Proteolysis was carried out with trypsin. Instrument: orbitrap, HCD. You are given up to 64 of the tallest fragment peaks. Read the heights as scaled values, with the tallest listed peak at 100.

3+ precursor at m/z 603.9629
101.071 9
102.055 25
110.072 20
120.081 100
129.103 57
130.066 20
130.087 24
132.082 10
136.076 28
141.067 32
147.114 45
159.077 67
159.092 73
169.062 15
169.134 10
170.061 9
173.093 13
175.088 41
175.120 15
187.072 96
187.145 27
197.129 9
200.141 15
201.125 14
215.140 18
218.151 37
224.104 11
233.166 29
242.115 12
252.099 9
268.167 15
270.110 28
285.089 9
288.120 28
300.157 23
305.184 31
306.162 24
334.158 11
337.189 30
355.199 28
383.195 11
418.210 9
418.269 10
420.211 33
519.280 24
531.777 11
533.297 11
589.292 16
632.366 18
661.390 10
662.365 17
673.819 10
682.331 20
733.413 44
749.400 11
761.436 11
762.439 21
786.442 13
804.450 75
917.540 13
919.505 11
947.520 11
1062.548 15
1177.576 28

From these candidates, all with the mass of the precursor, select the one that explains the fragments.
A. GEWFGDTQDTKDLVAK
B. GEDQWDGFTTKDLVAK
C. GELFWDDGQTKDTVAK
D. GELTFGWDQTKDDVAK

C
The number of matched b and y ions is 3 for A, 3 for B, 14 for C and 4 for D.

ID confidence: 99%
Ions assigned: Q immonium = 101.071 | E immonium = 102.055 | F immonium = 120.081 | y1-H2O = 129.103 | y1-NH3 = 130.087 | y1 = 147.114 | a2 = 159.077 | W immonium = 159.092 | b2-H2O = 169.062 | b2 = 187.072 | y2-H2O = 200.141 | y2-NH3 = 201.125 | y2 = 218.151 | b3 = 300.157 | internal FW-CO = 306.162 | internal FW = 334.158 | y4 = 418.269 | y10++ = 531.777 | y5 = 533.297 | y11++ = 589.292 | y6 = 661.390 | y12-NH3++ = 673.819 | y12++ = 682.331 | y7 = 762.439 | y9 = 947.520 | y10 = 1062.548 | y11 = 1177.576